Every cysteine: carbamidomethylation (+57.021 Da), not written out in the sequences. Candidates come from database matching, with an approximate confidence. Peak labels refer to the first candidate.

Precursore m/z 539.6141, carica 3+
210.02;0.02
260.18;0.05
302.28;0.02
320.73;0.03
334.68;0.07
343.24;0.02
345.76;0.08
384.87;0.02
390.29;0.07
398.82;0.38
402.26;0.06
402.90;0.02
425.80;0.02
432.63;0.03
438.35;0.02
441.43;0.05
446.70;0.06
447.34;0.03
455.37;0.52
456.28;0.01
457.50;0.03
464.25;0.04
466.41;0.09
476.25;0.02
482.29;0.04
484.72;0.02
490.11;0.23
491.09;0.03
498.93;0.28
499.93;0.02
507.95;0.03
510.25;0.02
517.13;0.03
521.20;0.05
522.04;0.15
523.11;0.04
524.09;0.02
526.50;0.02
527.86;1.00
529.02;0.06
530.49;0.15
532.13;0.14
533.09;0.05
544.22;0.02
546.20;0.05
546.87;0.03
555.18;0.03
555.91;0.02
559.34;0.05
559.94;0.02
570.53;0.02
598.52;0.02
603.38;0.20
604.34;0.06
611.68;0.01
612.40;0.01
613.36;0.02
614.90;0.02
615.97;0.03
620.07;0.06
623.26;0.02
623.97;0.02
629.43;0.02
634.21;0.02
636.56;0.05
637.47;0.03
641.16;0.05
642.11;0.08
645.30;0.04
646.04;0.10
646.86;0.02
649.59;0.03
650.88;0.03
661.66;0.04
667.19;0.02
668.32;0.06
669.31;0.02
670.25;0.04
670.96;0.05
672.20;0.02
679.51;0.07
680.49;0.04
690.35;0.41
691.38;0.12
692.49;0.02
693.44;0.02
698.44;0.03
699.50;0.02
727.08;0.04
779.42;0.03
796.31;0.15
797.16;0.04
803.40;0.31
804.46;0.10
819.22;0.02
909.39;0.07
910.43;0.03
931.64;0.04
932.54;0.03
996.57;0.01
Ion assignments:
ion	m/z
y2	260.18
y4	490.11
y5	603.38
y6	690.35
y6++	345.76
y7	803.40
y8++	466.41
b6-H2O	796.31
b6-H2O++	398.82
b7-H2O++	455.37
b8-H2O++	498.93
y4 isotope	491.09
y5 isotope	604.34
y6 isotope	691.38
b6-H2O isotope	797.16
y7 isotope	804.46
Top candidate: EKNQWQLSLDDLK
Assignment confidence: 99%
Other contenders: n/a
Modified residues: none
Formula: C71H113N19O24
Monoisotopic mass: 1615.8206 Da
Precursor mass error: -0.1 ppm
Intensity explained: 43%
Bond coverage: 6 of 12
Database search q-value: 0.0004
Protein: 2',3'-cyclic-nucleotide 3'-phosphodiesterase (Cnp, P13233)
Location: 162-174
Organism: Rattus norvegicus
Observed mass: 1615.820 Da

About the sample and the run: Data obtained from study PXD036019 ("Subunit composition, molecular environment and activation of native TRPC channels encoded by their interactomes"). Species listed for the study: Mus musculus and Rattus norvegicus. Sample details: material: brain plasma membrane-enriched fraction; extract: solubilised in ComplexioLyte CL-91. The digestion used trypsin. Fragments were measured at unit resolution, so match them within 0.5 m/z.